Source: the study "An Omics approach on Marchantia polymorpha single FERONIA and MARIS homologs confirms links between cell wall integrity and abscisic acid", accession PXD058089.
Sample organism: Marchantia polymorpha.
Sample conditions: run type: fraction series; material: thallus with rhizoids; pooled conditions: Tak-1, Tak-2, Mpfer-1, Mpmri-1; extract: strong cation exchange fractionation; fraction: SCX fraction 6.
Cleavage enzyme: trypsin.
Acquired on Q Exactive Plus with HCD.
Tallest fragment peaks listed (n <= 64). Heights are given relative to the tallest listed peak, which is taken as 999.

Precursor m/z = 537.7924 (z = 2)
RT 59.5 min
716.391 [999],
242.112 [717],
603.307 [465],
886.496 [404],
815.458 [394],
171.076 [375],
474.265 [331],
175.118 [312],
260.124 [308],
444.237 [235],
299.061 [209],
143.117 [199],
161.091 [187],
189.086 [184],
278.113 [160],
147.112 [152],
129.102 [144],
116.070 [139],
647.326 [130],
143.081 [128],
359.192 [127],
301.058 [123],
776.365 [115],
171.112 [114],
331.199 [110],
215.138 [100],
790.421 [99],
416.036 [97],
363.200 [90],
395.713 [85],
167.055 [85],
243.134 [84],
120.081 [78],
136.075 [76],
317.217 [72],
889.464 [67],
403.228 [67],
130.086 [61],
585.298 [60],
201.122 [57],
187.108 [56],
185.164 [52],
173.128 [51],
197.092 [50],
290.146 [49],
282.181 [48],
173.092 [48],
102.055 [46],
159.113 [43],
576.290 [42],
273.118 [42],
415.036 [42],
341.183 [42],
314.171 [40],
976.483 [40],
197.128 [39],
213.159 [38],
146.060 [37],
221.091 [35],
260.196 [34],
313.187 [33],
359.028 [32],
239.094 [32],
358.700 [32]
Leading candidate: STAVLEAIDR
Assignment confidence: 0.99
PTMs: none | Formula: C45H79N13O17 | Precursor error: -1.3 ppm | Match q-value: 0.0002 | Protein's organism: Marchantia polymorpha
Matched peaks:
716.391 [999] y6,
242.112 [717] b3-H2O,
603.307 [465] y5,
886.496 [404] y8,
815.458 [394] y7,
171.076 [375] b2-H2O,
474.265 [331] y4,
175.118 [312] y1,
260.124 [308] b3,
444.237 [235] unknown,
299.061 [209] unknown,
143.117 [199] AV-CO internal,
161.091 [187] a2,
189.086 [184] b2,
278.113 [160] unknown,
147.112 [152] unknown,
129.102 [144] unknown,
116.070 [139] unknown,
647.326 [130] unknown,
143.081 [128] unknown,
359.192 [127] b4,
301.058 [123] unknown,
776.365 [115] unknown,
171.112 [114] AV internal,
331.199 [110] a4,
215.138 [100] LE-CO internal,
790.421 [99] unknown,
416.036 [97] unknown,
363.200 [90] unknown,
395.713 [85] unknown,
167.055 [85] unknown,
243.134 [84] LE internal,
120.081 [78] unknown,
136.075 [76] unknown,
317.217 [72] unknown,
889.464 [67] unknown,
403.228 [67] y3,
130.086 [61] unknown,
585.298 [60] y5-H2O,
201.122 [57] unknown,
187.108 [56] unknown,
185.164 [52] VL-CO internal,
173.128 [51] unknown,
197.092 [50] unknown,
290.146 [49] y2,
282.181 [48] unknown,
173.092 [48] TA internal,
102.055 [46] immonium E,
159.113 [43] unknown,
576.290 [42] unknown,
273.118 [42] y2-NH3,
415.036 [42] unknown,
341.183 [42] b4-H2O,
314.171 [40] LEA internal,
976.483 [40] unknown,
197.128 [39] unknown,
213.159 [38] VL internal,
146.060 [37] unknown,
221.091 [35] unknown,
260.196 [34] unknown,
313.187 [33] unknown,
359.028 [32] unknown,
239.094 [32] unknown,
358.700 [32] y6++